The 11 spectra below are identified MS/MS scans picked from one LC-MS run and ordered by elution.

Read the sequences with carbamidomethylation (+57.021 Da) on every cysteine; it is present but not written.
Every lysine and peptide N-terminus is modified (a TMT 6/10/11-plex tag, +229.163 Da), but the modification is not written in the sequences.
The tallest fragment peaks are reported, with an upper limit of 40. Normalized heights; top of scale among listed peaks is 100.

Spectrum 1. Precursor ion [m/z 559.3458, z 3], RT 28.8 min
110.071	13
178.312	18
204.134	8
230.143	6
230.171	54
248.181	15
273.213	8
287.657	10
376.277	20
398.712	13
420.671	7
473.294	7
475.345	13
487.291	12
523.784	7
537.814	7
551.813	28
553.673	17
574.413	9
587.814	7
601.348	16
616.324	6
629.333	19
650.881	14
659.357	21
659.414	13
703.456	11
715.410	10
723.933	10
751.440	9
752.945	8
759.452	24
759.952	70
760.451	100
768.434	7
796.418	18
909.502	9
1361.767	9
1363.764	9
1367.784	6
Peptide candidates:
* EKQEEVVK, 99%
Molecular formula: C66[13C]12H133N14[15N]3O22
Mass error: +1.8 ppm
Intensity explained: 31%
Precursor neutral mass: 1675.016 Da
Assigned peaks: 230.171 = intact tag, 551.813 = b5^2, 376.277 = y1, 553.673 = prec-17^3, 601.348 = b6^2, 650.881 = b7^2, 475.345 = y2, 659.414 = y7^2, 487.291 = b4^2, 703.456 = y4, 574.413 = y3

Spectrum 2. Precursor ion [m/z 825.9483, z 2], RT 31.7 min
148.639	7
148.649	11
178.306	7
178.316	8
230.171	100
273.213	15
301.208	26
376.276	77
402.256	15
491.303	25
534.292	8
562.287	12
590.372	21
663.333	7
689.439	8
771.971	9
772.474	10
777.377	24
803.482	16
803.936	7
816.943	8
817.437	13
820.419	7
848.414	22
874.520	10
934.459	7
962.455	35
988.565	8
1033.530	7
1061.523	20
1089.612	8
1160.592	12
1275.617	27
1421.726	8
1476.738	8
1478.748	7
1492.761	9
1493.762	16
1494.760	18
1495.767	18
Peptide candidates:
* ATCTNANVVDK, 99%
Molecular formula: C63[13C]8H121N17[15N]2O23S
Mass error: +0.5 ppm
Intensity explained: 79%
Precursor neutral mass: 1649.882 Da
Assigned peaks: 230.171 = intact tag, 376.276 = y1, 962.455 = b7, 1275.617 = b10, 301.208 = b1, 491.303 = y2, 777.377 = b5, 848.414 = b6, 590.372 = y3, 1061.523 = b8, 803.482 = y5, 273.213 = a1, 402.256 = b2, 817.437 = prec-17^2, 1160.592 = b9, 562.287 = b3, 874.520 = y6, 988.565 = y7, 689.439 = y4, 534.292 = a3, 816.943 = prec-18^2, 1089.612 = y8, 820.419 = a6, 1033.530 = a8, 663.333 = b4, 934.459 = a7

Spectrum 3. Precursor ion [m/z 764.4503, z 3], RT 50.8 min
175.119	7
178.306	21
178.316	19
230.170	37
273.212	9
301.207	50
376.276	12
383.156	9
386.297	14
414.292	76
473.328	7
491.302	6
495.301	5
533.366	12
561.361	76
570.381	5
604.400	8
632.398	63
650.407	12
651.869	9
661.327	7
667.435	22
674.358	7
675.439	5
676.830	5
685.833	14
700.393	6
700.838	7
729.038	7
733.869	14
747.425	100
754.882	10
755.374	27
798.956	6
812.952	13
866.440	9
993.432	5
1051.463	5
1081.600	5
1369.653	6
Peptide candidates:
* DLTDSKPSPPQPPPK, 90%
Molecular formula: C95[13C]12H174N21[15N]3O30
Mass error: +6.5 ppm
Intensity explained: 18%
Protein match: DUF7733 domain-containing protein (At5g23920, A0A178U9Q7)
Protein's organism: Arabidopsis thaliana
Precursor neutral mass: 2290.329 Da
Assigned peaks: 230.170 = intact tag, 667.435 = y4, 812.952 = b11^2, 376.276 = y1, 650.407 = y4-17, 651.869 = b8^2, 674.358 = b4, 473.328 = y2, 700.393 = b9^2, 570.381 = y3, 495.301 = y7^2

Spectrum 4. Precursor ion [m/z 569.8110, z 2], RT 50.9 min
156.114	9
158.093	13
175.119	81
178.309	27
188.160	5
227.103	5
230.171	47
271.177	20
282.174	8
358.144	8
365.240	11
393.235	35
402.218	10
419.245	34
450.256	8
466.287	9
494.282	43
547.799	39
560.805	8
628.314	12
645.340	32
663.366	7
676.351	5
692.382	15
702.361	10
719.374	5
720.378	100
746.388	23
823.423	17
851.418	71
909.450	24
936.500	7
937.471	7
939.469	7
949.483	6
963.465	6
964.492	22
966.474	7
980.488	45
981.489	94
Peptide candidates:
* YTPEMLR, 99%
Molecular formula: C48[13C]4H84N11[15N]O14S
Mass error: +1.7 ppm
Intensity explained: 64%
Protein match: Adenylosuccinate synthetase, chloroplastic (PURA, Q96529)
Protein's organism: Arabidopsis thaliana
Precursor neutral mass: 1137.607 Da
Assigned peaks: 720.378 = b4, 175.119 = y1, 851.418 = b5, 230.171 = intact tag, 494.282 = b2, 393.235 = b1, 419.245 = y3, 645.340 = y5, 746.388 = y6, 271.177 = y2-17, 823.423 = a5, 692.382 = a4, 158.093 = y1-17, 628.314 = y5-17, 365.240 = a1, 702.361 = b4-18, 402.218 = y3-17, 466.287 = a2, 560.805 = prec-18^2, 358.144 = internal-PEM, 227.103 = internal-PE

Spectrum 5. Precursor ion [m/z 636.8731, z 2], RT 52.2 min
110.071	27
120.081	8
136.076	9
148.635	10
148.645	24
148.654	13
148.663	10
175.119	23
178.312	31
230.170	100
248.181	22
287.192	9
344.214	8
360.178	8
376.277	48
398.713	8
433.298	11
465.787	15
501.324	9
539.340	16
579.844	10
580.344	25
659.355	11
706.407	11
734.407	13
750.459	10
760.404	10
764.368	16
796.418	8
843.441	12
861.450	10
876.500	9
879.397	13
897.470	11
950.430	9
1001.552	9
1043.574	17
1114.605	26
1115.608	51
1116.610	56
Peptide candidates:
* GGFGSVYK, 99%
Molecular formula: C54[13C]8H95N11[15N]2O15
Mass error: +2.9 ppm
Intensity explained: 31%
Precursor neutral mass: 1271.732 Da
Assigned peaks: 230.170 = intact tag, 376.277 = y1, 539.340 = y2, 734.407 = b6, 706.407 = a6, 897.470 = b7, 136.076 = imm. Y, 287.192 = b1, 120.081 = imm. F, 344.214 = b2

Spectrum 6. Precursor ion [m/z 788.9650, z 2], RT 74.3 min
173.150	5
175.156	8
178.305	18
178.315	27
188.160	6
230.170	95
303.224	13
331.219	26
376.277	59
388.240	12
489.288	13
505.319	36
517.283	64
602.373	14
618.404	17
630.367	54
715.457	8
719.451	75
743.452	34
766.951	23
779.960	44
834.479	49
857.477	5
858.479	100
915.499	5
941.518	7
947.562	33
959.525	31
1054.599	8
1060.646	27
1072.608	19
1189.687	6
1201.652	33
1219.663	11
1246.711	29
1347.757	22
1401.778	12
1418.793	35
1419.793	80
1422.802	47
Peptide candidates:
* TGELIDTIEK, 99%
Molecular formula: C64[13C]8H123N13[15N]2O23
Mass error: +1.8 ppm
Intensity explained: 75%
Precursor neutral mass: 1575.915 Da
Assigned peaks: 858.479 = b6, 230.170 = intact tag, 719.451 = y4, 517.283 = b3, 376.277 = y1, 630.367 = b4, 834.479 = y5, 779.960 = prec-18^2, 505.319 = y2, 743.452 = b5, 1201.652 = b9, 947.562 = y6, 959.525 = b7, 1246.711 = y9, 1060.646 = y7, 331.219 = b1, 1072.608 = b8, 618.404 = y3, 602.373 = a4, 489.288 = a3, 303.224 = a1, 388.240 = b2, 715.457 = a5, 1054.599 = b8-18, 941.518 = b7-18, 1189.687 = y8

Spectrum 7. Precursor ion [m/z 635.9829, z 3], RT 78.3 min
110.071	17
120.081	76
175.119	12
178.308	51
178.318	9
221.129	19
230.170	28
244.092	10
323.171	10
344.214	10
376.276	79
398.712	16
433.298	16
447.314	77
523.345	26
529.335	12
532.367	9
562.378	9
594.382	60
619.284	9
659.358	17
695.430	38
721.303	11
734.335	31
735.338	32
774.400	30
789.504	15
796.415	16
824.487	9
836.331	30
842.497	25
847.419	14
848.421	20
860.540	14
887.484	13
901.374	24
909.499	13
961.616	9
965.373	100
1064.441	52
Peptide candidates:
* NM[+15.9949]DDDEVFTFAK, 99%
Molecular formula: C78[13C]8H130N16[15N]2O28S
Mass error: +1.9 ppm
Intensity explained: 58%
Precursor neutral mass: 1904.927 Da
Assigned peaks: 965.373 = b6, 376.276 = y1, 447.314 = y2, 120.081 = imm. F, 594.382 = y3, 1064.441 = b7, 695.430 = y4, 836.331 = b5, 230.170 = intact tag, 842.497 = y5, 901.374 = b6-64, 721.303 = b4, 344.214 = b1, 824.487 = y5-18

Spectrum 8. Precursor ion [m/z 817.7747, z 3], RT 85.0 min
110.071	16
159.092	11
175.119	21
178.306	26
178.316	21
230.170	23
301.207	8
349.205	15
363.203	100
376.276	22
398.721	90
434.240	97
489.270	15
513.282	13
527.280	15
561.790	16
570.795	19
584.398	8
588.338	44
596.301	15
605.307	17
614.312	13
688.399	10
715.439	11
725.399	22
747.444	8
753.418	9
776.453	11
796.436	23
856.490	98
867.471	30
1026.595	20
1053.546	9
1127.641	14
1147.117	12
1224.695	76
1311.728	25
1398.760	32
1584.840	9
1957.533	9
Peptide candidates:
* CVVHAAWSSPTGLPAATIIDR, 99%
Molecular formula: C106[13C]4H176N29[15N]O31S
Mass error: +3.2 ppm
Intensity explained: 82%
Protein match: Gamma carbonic anhydrase-like 1, mitochondrial (GAMMACAL1, Q9FMV1)
Protein's organism: Arabidopsis thaliana
Precursor neutral mass: 2450.302 Da
Assigned peaks: 363.203 = b4^2, 856.490 = y8, 434.240 = b6^2, 398.721 = b5^2, 1224.695 = y12, 588.338 = b3, 1398.760 = y14, 867.471 = b6, 1311.728 = y13, 796.436 = b5, 230.170 = intact tag, 725.399 = b4, 175.119 = y1, 1026.595 = y10, 570.795 = b8^2, 605.307 = b9-18^2, 110.071 = imm. H, 561.790 = b8-18^2, 489.270 = b2, 527.280 = b7^2, 1127.641 = y11, 614.312 = b9^2, 159.092 = imm. W, 688.399 = y6, 1053.546 = b7, 1584.840 = y15

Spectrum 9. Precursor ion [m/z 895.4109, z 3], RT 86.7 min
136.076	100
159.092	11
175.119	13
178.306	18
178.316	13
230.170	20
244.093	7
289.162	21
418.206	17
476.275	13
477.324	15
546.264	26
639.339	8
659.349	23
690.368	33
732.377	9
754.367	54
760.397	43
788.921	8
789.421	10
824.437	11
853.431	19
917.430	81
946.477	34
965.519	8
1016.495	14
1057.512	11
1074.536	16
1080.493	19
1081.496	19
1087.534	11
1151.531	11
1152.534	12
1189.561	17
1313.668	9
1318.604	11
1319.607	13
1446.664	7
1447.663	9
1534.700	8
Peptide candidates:
* M[+15.9949]VYDYYASGAEDQWTLQENR, 99%
Molecular formula: C115[13C]4H171N28[15N]O40S
Mass error: +1.7 ppm
Intensity explained: 86%
Precursor neutral mass: 2683.211 Da
Assigned peaks: 136.076 = imm. Y, 917.430 = b5, 754.367 = b4, 760.397 = y6, 946.477 = y7, 690.368 = b4-64, 546.264 = y4, 659.349 = y5, 289.162 = y2, 230.170 = intact tag, 1081.496 = b6 13C, 1080.493 = b6, 853.431 = b5-64, 418.206 = y3, 1189.561 = y9, 1074.536 = y8, 1016.495 = b6-64, 476.275 = b2, 175.119 = y1, 1319.607 = y10 13C, 1152.534 = b7 13C, 1151.531 = b7, 1318.604 = y10, 1057.512 = y8-17, 1087.534 = b7-64, 159.092 = imm. W, 1447.663 = y12 13C, 639.339 = b3, 1446.664 = y12, 244.093 = internal-DQ

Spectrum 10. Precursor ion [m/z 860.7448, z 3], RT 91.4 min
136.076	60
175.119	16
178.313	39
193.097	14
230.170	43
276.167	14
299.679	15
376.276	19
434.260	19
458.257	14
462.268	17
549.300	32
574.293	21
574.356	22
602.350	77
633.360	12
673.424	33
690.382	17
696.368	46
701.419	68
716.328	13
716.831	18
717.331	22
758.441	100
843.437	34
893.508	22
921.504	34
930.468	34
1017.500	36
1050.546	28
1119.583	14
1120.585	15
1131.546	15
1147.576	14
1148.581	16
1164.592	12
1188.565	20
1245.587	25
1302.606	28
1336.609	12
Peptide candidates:
* FGPAVGYEGGNGGGNSSFFSSVTR, 90%
Molecular formula: C111[13C]4H167N30[15N]O37
Mass error: -4.6 ppm
Intensity explained: 76%
Precursor neutral mass: 2579.213 Da
Assigned peaks: 758.441 = b6, 602.350 = b4, 701.419 = b5, 136.076 = imm. Y, 696.368 = y6, 230.170 = intact tag, 1017.500 = y9, 843.437 = y7, 930.468 = y8, 921.504 = b7, 673.424 = a5, 549.300 = y5, 1050.546 = b8, 1302.606 = y13, 1245.587 = y12, 574.356 = a4, 893.508 = a7, 1188.565 = y11, 434.260 = b2, 462.268 = y4, 175.119 = y1, 1131.546 = y10, 276.167 = y2, 716.328 = y22^3, 1164.592 = b10

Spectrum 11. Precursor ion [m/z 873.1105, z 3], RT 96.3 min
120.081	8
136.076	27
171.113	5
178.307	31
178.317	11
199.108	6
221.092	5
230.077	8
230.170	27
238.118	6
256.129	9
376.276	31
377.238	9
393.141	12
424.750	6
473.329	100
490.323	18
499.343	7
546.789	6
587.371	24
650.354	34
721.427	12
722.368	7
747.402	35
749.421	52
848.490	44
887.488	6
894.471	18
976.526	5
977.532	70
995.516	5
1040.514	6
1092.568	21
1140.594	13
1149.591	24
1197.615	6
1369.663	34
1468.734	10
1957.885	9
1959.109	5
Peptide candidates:
* FICVVEYGGDVGPTFCNPK, 99%
Molecular formula: C113[13C]8H183N25[15N]2O33S2
Mass error: -1.0 ppm
Intensity explained: 88%
Precursor neutral mass: 2616.310 Da
Assigned peaks: 473.329 = y2, 977.532 = b6, 749.421 = b4, 848.490 = b5, 747.402 = y4, 1369.663 = b10, 650.354 = b3, 376.276 = y1, 136.076 = imm. Y, 230.170 = intact tag, 587.371 = y3, 1149.591 = y8, 1092.568 = y7, 490.323 = b2, 894.471 = y5, 1140.594 = b7, 721.427 = a4, 393.141 = internal-YGGD, 1468.734 = b11, 377.238 = b1, 256.129 = internal-GPT, 230.077 = internal-GGD, 120.081 = imm. F, 546.789 = y7^2, 199.108 = internal-PT, 1197.615 = b8, 238.118 = internal-GPT-18, 171.113 = internal-PT-28, 995.516 = y6, 221.092 = internal-YG

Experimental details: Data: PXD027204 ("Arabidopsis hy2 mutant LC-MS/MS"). organism=Arabidopsis thaliana. Sample conditions: strain: Col-4; material: seedlings; genotype: wild type; medium: half-strength Murashige and Skoog, 1% sucrose, agar; fraction: 5. Peptides were generated by digestion with trypsin. Instrument and fragmentation method: Orbitrap Fusion Lumos, HCD.